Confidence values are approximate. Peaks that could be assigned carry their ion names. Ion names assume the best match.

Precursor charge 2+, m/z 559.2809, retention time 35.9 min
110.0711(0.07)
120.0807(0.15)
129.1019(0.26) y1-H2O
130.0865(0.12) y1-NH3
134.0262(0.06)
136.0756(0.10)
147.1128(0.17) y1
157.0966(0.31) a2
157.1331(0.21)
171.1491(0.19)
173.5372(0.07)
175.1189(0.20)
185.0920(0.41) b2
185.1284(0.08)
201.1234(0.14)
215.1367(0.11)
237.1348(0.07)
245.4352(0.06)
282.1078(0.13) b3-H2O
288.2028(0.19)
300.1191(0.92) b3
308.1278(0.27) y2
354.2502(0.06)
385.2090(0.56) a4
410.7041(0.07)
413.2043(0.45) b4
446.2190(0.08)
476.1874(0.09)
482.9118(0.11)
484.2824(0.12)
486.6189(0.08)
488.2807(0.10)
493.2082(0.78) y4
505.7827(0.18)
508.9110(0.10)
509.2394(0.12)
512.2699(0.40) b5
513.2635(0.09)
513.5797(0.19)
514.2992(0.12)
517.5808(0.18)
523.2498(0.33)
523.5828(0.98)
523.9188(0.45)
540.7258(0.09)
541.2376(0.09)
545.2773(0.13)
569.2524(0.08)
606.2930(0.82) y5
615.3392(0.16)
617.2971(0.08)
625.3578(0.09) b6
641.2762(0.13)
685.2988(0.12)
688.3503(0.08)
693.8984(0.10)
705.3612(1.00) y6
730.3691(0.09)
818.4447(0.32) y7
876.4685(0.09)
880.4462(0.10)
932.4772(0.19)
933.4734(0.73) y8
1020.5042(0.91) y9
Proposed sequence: PSDIVIGQC(cm)K 0.99
Modified residues: carboxymethylation on C9 | Formula: C47H80N12O17S | Precursor mass error: -1.1 ppm | Share of listed intensity explained: 56% | Cleavages seen: 8 of 9 | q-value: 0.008 | Neutral mass: 1116.547 Da

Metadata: The sample originates from Sus scrofa. Sample conditions: material: vocal fold; treatment: native (not decellularized). The proteins had been digested by trypsin. What were the spectra measured on? Orbitrap Fusion.